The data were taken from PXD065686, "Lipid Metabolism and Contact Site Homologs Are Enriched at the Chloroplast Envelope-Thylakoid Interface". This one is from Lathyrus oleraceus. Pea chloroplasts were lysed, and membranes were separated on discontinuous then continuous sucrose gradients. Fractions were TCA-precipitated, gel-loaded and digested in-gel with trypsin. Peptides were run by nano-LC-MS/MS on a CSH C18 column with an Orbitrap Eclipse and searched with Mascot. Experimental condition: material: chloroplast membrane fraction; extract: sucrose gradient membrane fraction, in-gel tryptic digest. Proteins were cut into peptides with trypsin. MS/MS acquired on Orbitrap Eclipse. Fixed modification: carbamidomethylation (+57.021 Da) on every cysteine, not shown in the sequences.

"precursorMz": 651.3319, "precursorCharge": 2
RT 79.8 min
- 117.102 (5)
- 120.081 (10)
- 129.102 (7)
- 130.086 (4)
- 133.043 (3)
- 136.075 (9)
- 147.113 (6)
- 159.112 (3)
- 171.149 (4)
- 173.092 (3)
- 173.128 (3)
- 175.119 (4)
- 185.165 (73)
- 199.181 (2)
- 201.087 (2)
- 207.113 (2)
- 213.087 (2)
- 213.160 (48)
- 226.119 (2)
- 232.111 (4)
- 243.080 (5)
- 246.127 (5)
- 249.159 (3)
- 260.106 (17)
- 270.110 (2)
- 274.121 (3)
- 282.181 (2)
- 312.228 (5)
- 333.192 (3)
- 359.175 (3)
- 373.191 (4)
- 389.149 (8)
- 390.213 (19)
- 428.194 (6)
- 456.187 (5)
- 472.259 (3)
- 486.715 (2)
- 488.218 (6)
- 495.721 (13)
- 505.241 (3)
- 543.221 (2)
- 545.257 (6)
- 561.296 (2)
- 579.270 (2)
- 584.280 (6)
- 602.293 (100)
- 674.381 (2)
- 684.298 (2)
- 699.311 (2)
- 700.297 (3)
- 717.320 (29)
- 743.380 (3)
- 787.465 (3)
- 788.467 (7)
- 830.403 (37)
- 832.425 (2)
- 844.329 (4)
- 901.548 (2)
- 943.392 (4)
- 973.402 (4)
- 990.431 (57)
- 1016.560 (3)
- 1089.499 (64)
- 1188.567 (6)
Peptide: IVVCLDPDGWK
Match probability: 0.99
Runners-up: none
Modified residues: only the fixed ones
Elemental formula: C59H92N14O17S
Calculated monoisotopic mass: 1300.6486 Da
Explained intensity: 84%
Cleavages seen: 10 of 10
From protein: lactoylglutathione lyase (KIW84_050742, A0A9D4WKA8)
Organism: Pisum sativum
Observed mass: 1300.649 Da
Order taken from the database: none
Peak identities:
y_1-18: 129.102
y_1-17: 130.086
Imm-C(cam): 133.043
y_1: 147.113
a_2: 185.165
DP internal: 213.087
b_2: 213.160
VC-28 internal: 232.111
CL-28 internal: 246.127
VC internal: 260.106
PDG internal: 270.110
CL internal: 274.121
b_3: 312.228
y_2: 333.192
VVC internal: 359.175
y_3-17: 373.191
CLD internal: 389.149
y_3: 390.213
PDGW internal: 456.187
b_4: 472.259
y_8-18^2: 486.715
y_4-17: 488.218
y_8^2: 495.721
y_4: 505.241
y_9^2: 545.257
y_5-18: 584.280
y_5: 602.293
y_6-18: 699.311
y_6-17: 700.297
y_6: 717.320
y_7: 830.403
y_8-17: 973.402
y_8: 990.431
y_9: 1089.499
y_10: 1188.567